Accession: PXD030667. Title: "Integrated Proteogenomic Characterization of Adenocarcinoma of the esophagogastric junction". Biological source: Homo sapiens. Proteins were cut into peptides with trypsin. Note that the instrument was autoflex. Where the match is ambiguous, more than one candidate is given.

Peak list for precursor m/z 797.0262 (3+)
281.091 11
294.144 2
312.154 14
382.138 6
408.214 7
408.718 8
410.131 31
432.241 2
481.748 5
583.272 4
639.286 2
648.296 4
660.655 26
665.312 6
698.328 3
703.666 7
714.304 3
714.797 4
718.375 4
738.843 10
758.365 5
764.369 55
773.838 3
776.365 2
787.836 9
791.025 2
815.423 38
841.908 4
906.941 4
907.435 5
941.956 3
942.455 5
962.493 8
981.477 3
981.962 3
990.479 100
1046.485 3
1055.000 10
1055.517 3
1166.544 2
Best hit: S[Phospho]LEPAENVHGAGGGAFPASQTPSK
Probability: 90%
Lower-ranked matches: none in contention
Modifications: phosphorylation on S1
Bonds covered: 8 of 23
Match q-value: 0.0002
Organism: Homo sapiens
Stretches of unproven order: S1-L2, A5-E6, N7-A15, A18-Q20, T21-K24
Marked peaks: 432.24 [y4], 718.38 [y7], 815.42 [y8], 408.21 [y8^2], 962.49 [y9], 481.75 [y9^2], 841.91 [y18^2], 941.96 [y20^2], 990.48 [y21^2], 660.66 [y21^3], 1055.00 [y22^2], 703.67 [y22^3], 281.09 [b2], 410.13 [b3], 714.30 [b15^2], 787.84 [b16^2], 981.48 [y21-H2O^2], 981.96 [y21-NH3^2], 1046.49 [y22-NH3^2], 312.15 [b3-H3PO4], 665.31 [b15-H3PO4^2], 738.84 [b16-H3PO4^2], 382.14 [a3], 764.37 [parent-H3PO4^3], 791.03 [parent-H2O^3], 942.46 [y20^2+i]